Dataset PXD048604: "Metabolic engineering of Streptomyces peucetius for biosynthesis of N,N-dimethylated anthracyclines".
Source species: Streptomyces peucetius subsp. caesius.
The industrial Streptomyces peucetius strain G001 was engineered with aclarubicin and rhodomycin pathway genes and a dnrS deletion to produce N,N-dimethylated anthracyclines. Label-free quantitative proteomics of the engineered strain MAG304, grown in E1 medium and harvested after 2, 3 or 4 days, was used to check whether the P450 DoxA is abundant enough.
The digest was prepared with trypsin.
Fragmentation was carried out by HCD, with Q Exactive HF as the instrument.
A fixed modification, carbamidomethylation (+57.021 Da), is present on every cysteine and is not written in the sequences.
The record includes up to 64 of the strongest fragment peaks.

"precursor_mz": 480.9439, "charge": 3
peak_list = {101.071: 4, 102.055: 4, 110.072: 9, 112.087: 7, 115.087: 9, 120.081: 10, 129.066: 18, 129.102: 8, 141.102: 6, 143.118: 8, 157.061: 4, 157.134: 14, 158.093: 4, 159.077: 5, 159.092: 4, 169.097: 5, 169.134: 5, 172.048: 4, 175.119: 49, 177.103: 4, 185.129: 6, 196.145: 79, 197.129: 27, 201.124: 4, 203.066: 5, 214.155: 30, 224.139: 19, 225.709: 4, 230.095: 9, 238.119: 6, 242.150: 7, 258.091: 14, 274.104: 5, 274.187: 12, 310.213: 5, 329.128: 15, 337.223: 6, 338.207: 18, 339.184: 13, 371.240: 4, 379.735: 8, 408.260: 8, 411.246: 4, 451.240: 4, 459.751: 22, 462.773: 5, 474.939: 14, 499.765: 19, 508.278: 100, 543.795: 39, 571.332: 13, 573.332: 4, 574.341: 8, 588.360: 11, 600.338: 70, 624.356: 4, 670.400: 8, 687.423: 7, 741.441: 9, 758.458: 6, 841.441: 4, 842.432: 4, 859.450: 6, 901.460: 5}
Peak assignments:
- 101.071: a_1
- 112.087: R-NH3 immonium
- 141.102: int. AP-CO
- 157.134: int. LA-CO
- 158.093: y_1-NH3
- 169.097: int. AP
- 175.119: y_1
- 185.129: int. LA
- 201.124: int. SL
- 214.155: a_2
- 224.139: b_2-H2O
- 230.095: int. PC-CO
- 242.150: b_2
- 258.091: int. PC
- 329.128: int. APC
- 337.223: b_3-H2O
- 338.207: b_3-NH3
- 379.735: y_7^2+
- 408.260: b_4-H2O
- 451.240: y_8-NH3^2+
- 459.751: y_8^2+
- 474.939: precursor-H2O^3+
- 499.765: y_9-NH3^2+
- 508.278: y_9^2+
- 543.795: y_10^2+
- 571.332: y_5-NH3
- 588.360: y_5
- 600.338: y_11^2+
- 670.400: y_6-NH3
- 687.423: y_6
- 741.441: y_7-NH3
- 758.458: y_7
- 901.460: y_8-NH3
First choice: QILAPCAVGSLRR (confidence 0.99)
PTMs: only the fixed ones | Formula: C61H109N21O17S | Measured neutral mass: 1439.810 Da